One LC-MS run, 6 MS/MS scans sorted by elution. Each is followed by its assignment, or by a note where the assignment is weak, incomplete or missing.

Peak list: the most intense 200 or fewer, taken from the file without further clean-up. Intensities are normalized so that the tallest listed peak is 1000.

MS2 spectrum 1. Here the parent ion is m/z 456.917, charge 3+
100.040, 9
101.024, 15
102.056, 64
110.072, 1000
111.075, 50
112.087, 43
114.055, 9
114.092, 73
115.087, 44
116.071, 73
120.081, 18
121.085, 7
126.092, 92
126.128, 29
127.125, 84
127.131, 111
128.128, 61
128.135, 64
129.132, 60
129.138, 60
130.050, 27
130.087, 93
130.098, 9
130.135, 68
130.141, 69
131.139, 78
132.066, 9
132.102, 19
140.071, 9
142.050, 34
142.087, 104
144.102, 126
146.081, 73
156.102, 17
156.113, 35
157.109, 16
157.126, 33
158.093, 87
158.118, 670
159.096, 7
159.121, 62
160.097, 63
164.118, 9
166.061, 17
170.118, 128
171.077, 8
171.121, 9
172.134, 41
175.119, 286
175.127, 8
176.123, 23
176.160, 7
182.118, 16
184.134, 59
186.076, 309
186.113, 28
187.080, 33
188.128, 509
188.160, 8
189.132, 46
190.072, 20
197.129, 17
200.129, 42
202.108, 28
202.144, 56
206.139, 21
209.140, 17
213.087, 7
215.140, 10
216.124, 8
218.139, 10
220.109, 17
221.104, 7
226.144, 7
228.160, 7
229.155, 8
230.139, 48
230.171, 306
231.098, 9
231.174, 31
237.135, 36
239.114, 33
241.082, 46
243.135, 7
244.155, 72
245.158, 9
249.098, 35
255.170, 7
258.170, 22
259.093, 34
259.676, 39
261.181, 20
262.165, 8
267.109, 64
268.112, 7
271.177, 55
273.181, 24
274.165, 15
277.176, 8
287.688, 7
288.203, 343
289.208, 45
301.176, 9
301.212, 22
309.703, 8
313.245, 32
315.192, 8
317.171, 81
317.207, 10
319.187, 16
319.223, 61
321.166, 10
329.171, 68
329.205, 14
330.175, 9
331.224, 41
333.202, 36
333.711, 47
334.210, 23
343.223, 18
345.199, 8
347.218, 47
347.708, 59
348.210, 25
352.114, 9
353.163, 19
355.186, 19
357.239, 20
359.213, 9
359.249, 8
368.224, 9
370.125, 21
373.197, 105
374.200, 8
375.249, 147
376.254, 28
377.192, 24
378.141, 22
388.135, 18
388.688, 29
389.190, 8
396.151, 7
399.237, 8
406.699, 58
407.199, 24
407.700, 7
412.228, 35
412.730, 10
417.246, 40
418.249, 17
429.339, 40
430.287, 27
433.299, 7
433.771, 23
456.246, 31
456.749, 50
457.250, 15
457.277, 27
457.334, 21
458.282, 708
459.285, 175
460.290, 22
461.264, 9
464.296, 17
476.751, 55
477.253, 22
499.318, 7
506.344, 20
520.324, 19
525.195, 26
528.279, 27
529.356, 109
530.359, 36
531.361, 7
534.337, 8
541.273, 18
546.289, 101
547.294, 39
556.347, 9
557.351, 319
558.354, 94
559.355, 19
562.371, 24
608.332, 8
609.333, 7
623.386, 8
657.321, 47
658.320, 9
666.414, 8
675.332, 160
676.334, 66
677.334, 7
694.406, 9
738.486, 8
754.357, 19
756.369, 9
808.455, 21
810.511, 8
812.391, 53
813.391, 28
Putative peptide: [TMT6plex]-K[Succinyl]VHEEEIR, high, 90%
Ions assigned: E immonium = 102.06, H immonium = 110.07, H immonium iso1 = 111.08, R-17 immonium = 112.09, tag reporter = 126.13, tag reporter = 127.13, tag reporter = 127.13, tag reporter = 128.13, tag reporter = 128.14, tag reporter = 129.13, tag reporter = 129.14, tag reporter = 130.14, tag reporter = 130.14, tag reporter = 131.14, y1-18 = 157.11, y1-17 = 158.09, y1-17 iso1 = 159.10, y1 = 175.12, y1 iso1 = 176.12, tag ion = 230.17, tag ion iso1 = 231.17, y2-17 = 271.18, y2 = 288.20, y2 iso1 = 289.21, b3(2+) = 347.71, b3(2+) iso1 = 348.21, int(EEE-18) = 370.13, int(HEE-18) = 378.14, int(EEE) = 388.14, int(HEE) = 396.15, y3-18 = 399.24, y6(2+) = 406.70, y6(2+) iso1 = 407.20, y6(2+) iso2 = 407.70, b4(2+) = 412.23, b4(2+) iso1 = 412.73, y3 = 417.25, y3 iso1 = 418.25, a1 = 430.29, b5(2+) = 476.75, b5(2+) iso1 = 477.25, int(HEEE) = 525.20, y4-18 = 528.28, a2 = 529.36, a2 iso1 = 530.36, a2 iso2 = 531.36, b6(2+) = 541.27, y4 = 546.29, y4 iso1 = 547.29, b2 = 557.35, b2 iso1 = 558.35, b2 iso2 = 559.36, y5-18 = 657.32, y5-18 iso1 = 658.32, a3 = 666.41, y5 = 675.33, y5 iso1 = 676.33, y5 iso2 = 677.33, b3 = 694.41, y6 = 812.39, y6 iso1 = 813.39

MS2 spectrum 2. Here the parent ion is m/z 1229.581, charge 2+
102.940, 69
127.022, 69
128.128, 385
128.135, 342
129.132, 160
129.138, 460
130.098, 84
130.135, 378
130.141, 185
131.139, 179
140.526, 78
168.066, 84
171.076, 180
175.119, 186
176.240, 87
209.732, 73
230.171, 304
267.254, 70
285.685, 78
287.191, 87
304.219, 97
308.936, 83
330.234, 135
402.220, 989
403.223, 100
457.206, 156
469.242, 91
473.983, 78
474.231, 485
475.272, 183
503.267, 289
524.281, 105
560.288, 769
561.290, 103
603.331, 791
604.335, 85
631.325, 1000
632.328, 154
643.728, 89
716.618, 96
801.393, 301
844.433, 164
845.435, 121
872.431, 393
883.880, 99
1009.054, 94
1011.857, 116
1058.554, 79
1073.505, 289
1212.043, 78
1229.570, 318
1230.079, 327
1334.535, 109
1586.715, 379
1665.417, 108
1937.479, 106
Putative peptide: [TMT6plex]-GDTGAP[Oxidation]GAP[Oxidation]GSQGAP[Oxidation]GLQGMP[Oxidation]GER, very low, 30%; alternatively [TMT6plex]-GDTGAP[Oxidation]GAP[Oxidation]GSQGAPGLQGM[Oxidation]P[Oxidation]GER, very low, 10%
The fragments leave the site open.
Ions assigned (first sequence): tag reporter = 128.13, tag reporter = 128.14, tag reporter = 129.13, tag reporter = 129.14, tag reporter = 130.14, tag reporter = 130.14, tag reporter = 131.14, int(P[Oxidation]G) = 171.08, y1 = 175.12, tag ion = 230.17, b1 = 287.19, b2 = 402.22, b2 iso1 = 403.22, y4-17 = 457.21, int(P[Oxidation]GLQG) = 469.24, y4 = 474.23, a3 = 475.27, b3 = 503.27, b4 = 560.29, b4 iso1 = 561.29, a5 = 603.33, a5 iso1 = 604.34, b5 = 631.33, b5 iso1 = 632.33, b7 = 801.39, a8 = 844.43, a8 iso1 = 845.44, b8 = 872.43, y10 = 1073.51, p(2+) = 1229.57, p(2+) iso1 = 1230.08, y16 = 1586.72

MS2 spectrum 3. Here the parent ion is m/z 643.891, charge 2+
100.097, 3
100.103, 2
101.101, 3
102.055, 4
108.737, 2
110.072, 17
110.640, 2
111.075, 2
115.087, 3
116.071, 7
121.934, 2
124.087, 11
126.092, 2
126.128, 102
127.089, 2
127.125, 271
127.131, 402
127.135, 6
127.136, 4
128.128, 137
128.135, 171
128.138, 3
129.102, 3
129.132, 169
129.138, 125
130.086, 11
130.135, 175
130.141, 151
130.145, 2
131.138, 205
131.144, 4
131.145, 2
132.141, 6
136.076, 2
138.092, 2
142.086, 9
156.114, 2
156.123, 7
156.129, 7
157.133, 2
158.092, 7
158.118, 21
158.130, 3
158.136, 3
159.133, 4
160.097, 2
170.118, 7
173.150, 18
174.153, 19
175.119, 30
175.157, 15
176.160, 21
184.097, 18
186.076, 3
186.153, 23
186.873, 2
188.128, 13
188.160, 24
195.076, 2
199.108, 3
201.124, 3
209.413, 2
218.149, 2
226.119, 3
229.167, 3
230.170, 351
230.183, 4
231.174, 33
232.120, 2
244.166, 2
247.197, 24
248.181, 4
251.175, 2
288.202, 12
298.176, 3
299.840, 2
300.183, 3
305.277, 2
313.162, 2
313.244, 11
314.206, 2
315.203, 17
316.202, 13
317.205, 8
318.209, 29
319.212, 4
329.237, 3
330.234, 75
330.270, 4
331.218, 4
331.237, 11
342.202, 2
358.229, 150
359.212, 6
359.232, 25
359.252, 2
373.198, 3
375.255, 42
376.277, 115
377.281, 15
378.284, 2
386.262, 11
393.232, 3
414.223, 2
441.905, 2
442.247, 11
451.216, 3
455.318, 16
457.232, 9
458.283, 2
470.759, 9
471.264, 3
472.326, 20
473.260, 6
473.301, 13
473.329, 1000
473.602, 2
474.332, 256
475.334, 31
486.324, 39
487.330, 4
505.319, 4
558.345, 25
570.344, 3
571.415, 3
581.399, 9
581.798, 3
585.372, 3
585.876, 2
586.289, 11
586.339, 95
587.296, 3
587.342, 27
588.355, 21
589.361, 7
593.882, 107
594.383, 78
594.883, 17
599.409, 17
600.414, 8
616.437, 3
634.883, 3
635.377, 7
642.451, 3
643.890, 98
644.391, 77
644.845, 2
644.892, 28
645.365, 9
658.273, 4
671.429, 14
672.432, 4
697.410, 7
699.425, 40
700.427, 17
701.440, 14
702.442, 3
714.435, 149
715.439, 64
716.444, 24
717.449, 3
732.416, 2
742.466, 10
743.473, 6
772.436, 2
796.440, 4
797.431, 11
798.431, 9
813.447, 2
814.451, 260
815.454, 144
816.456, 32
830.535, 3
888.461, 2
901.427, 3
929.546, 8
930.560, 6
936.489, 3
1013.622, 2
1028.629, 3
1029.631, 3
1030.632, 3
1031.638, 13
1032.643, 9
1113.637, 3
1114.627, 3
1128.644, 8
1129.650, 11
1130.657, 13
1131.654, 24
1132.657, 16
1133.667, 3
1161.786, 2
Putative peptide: none found

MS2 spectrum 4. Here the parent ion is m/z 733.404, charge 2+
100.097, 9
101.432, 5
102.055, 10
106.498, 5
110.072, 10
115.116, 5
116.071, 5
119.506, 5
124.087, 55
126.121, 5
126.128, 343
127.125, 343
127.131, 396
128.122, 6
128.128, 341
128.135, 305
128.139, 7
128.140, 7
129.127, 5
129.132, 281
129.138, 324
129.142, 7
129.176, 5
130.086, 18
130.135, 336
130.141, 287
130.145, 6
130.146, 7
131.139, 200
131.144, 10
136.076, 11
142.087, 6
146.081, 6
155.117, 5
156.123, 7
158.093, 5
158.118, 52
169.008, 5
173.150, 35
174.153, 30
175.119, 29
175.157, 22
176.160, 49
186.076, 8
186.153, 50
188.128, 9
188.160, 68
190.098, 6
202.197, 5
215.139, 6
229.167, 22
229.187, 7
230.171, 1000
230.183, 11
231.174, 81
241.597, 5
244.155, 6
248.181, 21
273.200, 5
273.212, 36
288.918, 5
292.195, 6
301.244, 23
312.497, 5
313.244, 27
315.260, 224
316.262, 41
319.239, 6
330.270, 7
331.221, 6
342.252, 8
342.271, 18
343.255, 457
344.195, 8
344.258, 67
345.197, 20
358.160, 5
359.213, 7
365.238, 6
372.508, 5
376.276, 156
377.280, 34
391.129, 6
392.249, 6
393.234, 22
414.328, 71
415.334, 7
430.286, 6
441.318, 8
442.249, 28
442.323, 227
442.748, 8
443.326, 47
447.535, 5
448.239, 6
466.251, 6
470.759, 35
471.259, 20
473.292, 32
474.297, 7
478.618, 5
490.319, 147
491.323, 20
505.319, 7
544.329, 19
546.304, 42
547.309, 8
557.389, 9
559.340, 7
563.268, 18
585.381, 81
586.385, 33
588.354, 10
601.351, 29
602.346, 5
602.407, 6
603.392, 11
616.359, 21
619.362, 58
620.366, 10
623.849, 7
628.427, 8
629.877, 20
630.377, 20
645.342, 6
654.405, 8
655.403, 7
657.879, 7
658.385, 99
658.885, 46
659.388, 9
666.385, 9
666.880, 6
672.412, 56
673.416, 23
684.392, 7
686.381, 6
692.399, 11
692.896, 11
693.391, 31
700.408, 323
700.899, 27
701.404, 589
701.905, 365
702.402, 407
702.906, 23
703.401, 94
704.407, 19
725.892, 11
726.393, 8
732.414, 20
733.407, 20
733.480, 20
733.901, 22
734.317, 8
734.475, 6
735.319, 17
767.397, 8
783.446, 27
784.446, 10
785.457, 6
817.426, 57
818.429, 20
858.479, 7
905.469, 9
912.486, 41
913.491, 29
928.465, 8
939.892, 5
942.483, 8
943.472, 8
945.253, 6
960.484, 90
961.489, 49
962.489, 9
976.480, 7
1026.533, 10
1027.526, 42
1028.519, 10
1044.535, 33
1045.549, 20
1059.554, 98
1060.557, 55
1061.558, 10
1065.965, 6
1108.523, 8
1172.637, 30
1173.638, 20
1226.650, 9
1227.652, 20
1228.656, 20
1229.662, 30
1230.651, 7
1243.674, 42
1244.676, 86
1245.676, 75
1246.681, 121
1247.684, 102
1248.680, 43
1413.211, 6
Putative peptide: [TMT6plex]-LVE[Methyl]DM[Oxidation]ENK[TMT6plex], high, 90%
Ions assigned: E immonium = 102.06, tag reporter = 126.12, tag reporter = 126.13, tag reporter = 127.13, tag reporter = 127.13, tag reporter = 128.12, tag reporter = 128.13, tag reporter = 128.14, tag reporter = 128.14, tag reporter = 128.14, tag reporter = 129.13, tag reporter = 129.13, tag reporter = 129.14, tag reporter = 129.14, tag reporter = 130.14, tag reporter = 130.14, tag reporter = 130.15, tag reporter = 130.15, tag reporter = 131.14, tag reporter = 131.14, tag ion = 230.17, tag ion iso1 = 231.17, a1 = 315.26, a1 iso1 = 316.26, b1 = 343.26, b1 iso1 = 344.26, int(VE[Methyl]D) = 358.16, y1 = 376.28, y1 iso1 = 377.28, int(M[Oxidation]EN) = 391.13, a2 = 414.33, a2 iso1 = 415.33, b2 = 442.32, b2 iso1 = 443.33, y2-17 = 473.29, y2-17 iso1 = 474.30, y2 = 490.32, y2 iso1 = 491.32, a3 = 557.39, b3 = 585.38, b3 iso1 = 586.39, y3-18 = 601.35, y3 = 619.36, y3 iso1 = 620.37, a4 = 672.41, a4 iso1 = 673.42, b4 = 700.41, p-64(2+) = 701.40, p-64(2+) iso1 = 701.91, y4-64 = 702.40, y4-64 iso1 = 703.40, y4-64 iso2 = 704.41, p(2+) = 733.41, b5-64 = 783.45, b5-64 iso1 = 784.45, y5-64 = 817.43, y5-64 iso1 = 818.43, b6-64 = 912.49, b6-64 iso1 = 913.49, y6-64 = 960.48, y6-64 iso1 = 961.49, y6-64 iso2 = 962.49, b6 = 976.48, b7-64 = 1026.53, y7-64 = 1059.55, y7-64 iso1 = 1060.56, y7-64 iso2 = 1061.56

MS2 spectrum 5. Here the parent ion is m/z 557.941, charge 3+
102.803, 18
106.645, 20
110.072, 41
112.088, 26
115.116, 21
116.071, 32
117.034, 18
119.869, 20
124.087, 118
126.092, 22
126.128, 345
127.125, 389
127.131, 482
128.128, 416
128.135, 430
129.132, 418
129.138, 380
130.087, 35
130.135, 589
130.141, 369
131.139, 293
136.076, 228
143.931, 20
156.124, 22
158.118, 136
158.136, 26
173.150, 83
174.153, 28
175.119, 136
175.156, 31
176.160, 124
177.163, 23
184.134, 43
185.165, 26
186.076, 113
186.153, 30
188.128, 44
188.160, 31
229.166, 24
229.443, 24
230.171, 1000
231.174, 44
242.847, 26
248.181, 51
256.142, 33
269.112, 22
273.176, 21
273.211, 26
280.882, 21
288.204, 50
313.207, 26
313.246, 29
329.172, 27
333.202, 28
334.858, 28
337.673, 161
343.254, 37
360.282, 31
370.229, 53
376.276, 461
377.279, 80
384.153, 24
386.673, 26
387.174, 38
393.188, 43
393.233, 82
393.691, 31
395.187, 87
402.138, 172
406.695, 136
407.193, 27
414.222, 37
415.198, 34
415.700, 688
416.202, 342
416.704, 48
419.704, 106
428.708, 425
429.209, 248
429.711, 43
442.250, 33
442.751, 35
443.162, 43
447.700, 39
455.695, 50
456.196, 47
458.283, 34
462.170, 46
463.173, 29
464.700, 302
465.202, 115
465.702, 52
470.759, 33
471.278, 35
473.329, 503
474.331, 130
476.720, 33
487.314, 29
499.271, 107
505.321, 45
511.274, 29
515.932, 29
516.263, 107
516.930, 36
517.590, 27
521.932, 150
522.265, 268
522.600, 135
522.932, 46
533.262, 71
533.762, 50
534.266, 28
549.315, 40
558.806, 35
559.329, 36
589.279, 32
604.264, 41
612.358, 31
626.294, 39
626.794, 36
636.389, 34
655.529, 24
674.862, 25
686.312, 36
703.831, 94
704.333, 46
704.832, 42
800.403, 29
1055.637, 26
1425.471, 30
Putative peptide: [TMT6plex]-M[Oxidation]TELYDYPK[TMT6plex] and a calcium ion in place of two protons (+37.947 Da), position not fixed by the fragments, moderate, 70%
Ions assigned: tag reporter = 126.13, tag reporter = 127.13, tag reporter = 127.13, tag reporter = 128.13, tag reporter = 128.14, tag reporter = 129.13, tag reporter = 129.14, tag reporter = 130.14, tag reporter = 130.14, tag reporter = 131.14, Y immonium = 136.08, tag ion = 230.17, tag ion iso1 = 231.17, y1 = 376.28, y1 iso1 = 377.28, y4-17(2+) = 386.67, y4(2+) = 395.19, y2 = 473.33, y2 iso1 = 474.33, y5(2+) = 476.72, y6(2+) = 533.26, y6(2+) iso1 = 533.76, y6(2+) iso2 = 534.27, y3 = 636.39

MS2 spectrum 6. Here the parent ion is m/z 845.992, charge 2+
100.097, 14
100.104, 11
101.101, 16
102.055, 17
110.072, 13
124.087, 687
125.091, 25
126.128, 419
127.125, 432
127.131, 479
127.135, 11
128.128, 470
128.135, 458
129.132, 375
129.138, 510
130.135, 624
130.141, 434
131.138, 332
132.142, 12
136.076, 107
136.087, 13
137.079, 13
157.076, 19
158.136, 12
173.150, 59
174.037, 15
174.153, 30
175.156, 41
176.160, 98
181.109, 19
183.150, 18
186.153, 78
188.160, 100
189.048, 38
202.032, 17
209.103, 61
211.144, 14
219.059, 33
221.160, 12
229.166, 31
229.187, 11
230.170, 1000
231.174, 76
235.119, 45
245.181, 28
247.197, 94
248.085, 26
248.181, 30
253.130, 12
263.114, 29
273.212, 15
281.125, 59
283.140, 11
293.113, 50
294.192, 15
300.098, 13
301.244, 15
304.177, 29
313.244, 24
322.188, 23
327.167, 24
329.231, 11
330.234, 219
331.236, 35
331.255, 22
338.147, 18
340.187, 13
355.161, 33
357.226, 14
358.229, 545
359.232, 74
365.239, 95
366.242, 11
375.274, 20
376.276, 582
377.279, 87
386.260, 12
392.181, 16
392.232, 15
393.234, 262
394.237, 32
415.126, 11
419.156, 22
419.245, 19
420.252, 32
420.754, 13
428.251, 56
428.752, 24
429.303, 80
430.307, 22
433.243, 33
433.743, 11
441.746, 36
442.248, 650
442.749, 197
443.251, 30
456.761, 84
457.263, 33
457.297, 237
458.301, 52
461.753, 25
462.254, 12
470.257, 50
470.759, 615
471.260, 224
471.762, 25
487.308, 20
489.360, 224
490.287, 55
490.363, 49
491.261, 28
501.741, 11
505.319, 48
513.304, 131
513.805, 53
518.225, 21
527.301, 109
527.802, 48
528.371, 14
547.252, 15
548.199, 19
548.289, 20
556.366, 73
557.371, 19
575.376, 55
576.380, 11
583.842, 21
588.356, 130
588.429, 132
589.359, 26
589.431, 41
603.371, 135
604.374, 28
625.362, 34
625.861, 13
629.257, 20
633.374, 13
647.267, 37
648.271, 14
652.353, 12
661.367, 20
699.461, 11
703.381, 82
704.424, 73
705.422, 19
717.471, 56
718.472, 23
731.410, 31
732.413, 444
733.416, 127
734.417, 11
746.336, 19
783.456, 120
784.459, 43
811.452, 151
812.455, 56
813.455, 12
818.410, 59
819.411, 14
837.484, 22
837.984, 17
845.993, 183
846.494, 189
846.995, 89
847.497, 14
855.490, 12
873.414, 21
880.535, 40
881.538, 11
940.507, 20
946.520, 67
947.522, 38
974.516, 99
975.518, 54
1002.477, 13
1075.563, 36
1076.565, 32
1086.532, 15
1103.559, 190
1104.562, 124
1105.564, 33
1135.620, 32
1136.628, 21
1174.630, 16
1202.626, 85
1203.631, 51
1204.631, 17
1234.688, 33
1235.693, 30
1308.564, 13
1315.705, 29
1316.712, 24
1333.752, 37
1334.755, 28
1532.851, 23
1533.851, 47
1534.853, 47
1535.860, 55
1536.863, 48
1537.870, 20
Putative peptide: [TMT6plex]-QVVD[Dehydrated]SAYEVIK[TMT6plex], moderate, 75%; alternatively [TMT6plex]-QVVDS[Dehydrated]AYEVIK[TMT6plex], very low, 10%
The fragments leave the site open.
Ions assigned (first sequence): E immonium = 102.06, tag reporter = 126.13, tag reporter = 127.13, tag reporter = 127.13, tag reporter = 127.14, tag reporter = 128.13, tag reporter = 128.14, tag reporter = 129.13, tag reporter = 129.14, tag reporter = 130.14, tag reporter = 130.14, tag reporter = 131.14, tag reporter iso1 = 132.14, Y immonium = 136.08, Y immonium iso1 = 137.08, tag ion = 230.17, tag ion iso1 = 231.17, a1 = 330.23, a1 iso1 = 331.24, int(VD[Dehydrated]SA) = 355.16, b1 = 358.23, b1 iso1 = 359.23, y1 = 376.28, y1 iso1 = 377.28, int(YEV) = 392.18, int(D[Dehydrated]SAY) = 419.16, a2 = 429.30, a2 iso1 = 430.31, b2 = 457.30, b2 iso1 = 458.30, y2 = 489.36, y2 iso1 = 490.36, a3 = 528.37, b3 = 556.37, b3 iso1 = 557.37, y3 = 588.43, y3 iso1 = 589.43, y4-18 = 699.46, y4 = 717.47, y4 iso1 = 718.47, a6 = 783.46, a6 iso1 = 784.46, b6 = 811.45, b6 iso1 = 812.46, b6 iso2 = 813.46, p-17(2+) = 837.48, p-17(2+) iso1 = 837.98, p(2+) = 845.99, p(2+) iso1 = 846.49, p(2+) iso2 = 847.00, p(2+) iso3 = 847.50, y5 = 880.54, y5 iso1 = 881.54, a7 = 946.52, a7 iso1 = 947.52, b7 = 974.52, b7 iso1 = 975.52, a8 = 1075.56, a8 iso1 = 1076.57, b8-17 = 1086.53, b8 = 1103.56, b8 iso1 = 1104.56, b8 iso2 = 1105.56, y8 = 1135.62, y8 iso1 = 1136.63, a9 = 1174.63, b9 = 1202.63, b9 iso1 = 1203.63, b9 iso2 = 1204.63, y9 = 1234.69, y9 iso1 = 1235.69, b10 = 1315.71, b10 iso1 = 1316.71, y10 = 1333.75, y10 iso1 = 1334.76

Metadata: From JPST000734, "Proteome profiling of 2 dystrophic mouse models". This one is from Mus musculus. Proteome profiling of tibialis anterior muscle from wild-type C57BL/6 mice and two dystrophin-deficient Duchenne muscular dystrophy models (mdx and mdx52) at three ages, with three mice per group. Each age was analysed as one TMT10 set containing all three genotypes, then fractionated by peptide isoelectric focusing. Sample details: strain: C57BL/6 background; material: tibialis anterior muscle; health: mixed: healthy and Duchenne muscular dystrophy models; time: 80 weeks of age; multiplexed genotypes: wild type, mdx, mdx52 (3 mice each); fraction: IEF fraction 43. For digestion, trypsin was used. Mass spectrometer Q Exactive, fragmentation HCD.